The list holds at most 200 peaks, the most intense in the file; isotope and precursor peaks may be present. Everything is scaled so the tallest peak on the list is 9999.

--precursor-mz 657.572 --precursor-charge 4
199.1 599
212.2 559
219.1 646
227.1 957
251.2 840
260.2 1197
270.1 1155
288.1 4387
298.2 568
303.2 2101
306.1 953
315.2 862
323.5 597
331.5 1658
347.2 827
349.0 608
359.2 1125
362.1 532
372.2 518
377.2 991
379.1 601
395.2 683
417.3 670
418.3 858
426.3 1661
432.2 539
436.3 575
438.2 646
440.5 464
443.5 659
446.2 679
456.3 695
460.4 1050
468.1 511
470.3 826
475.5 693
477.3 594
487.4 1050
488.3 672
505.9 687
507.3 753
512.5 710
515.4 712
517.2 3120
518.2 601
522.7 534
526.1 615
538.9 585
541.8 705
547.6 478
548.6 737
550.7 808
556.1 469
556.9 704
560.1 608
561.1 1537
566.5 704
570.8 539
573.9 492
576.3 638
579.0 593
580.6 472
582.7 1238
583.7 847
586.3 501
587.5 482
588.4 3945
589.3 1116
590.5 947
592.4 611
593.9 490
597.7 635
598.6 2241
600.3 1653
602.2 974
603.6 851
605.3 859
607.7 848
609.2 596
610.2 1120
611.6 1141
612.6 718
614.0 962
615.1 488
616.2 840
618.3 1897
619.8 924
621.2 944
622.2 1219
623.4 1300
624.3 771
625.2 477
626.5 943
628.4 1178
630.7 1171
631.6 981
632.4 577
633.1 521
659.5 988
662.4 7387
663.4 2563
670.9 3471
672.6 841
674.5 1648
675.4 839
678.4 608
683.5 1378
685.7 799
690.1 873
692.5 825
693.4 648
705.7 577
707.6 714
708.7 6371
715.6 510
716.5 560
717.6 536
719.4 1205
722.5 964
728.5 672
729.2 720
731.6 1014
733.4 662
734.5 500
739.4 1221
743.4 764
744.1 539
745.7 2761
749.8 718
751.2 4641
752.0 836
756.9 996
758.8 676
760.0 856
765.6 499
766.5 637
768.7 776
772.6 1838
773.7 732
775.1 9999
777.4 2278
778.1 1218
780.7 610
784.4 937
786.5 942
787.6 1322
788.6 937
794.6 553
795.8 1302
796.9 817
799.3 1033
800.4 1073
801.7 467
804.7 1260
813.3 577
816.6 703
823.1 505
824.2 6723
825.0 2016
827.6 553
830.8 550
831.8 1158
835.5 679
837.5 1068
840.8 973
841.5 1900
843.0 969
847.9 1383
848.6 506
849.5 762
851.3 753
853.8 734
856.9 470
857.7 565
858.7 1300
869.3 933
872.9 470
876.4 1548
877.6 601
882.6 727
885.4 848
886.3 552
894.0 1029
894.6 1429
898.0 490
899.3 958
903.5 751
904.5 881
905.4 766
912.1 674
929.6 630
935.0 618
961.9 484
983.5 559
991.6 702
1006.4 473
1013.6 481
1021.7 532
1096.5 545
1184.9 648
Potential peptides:
  GTFAQLSELHC[+71.0371]DKLHVDPENFR, 70%
Measured neutral mass: 2626.259 Da
Ions assigned: 288.1 = b3-H2O, 306.1 = b3, 359.2 = b4-H2O, 377.2 = b4, 436.3 = y3, 600.3 = b6-H2O, 618.3 = b6, 662.4 = y5, 663.4 = y5 isotope, 670.9 = y16 3+, 708.7 = y17 3+, 751.2 = b13 2+ or y18 3+, 772.6 = y12 2+, 775.1 = y19 3+, 777.4 = y6, 824.2 = y20 3+, 876.4 = y7 or b15 2+, 1013.6 = y8

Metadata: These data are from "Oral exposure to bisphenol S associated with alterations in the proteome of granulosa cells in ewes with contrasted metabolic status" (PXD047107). The biological material was derived from Ovis aries. Sample conditions: strain: Ile-de-France; material: granulosa cells from preovulatory follicles; fraction: gel band 1. Protease: trypsin. Measured on LTQ Orbitrap Velos. Low-resolution MS/MS; allow 0.5 m/z on fragment masses.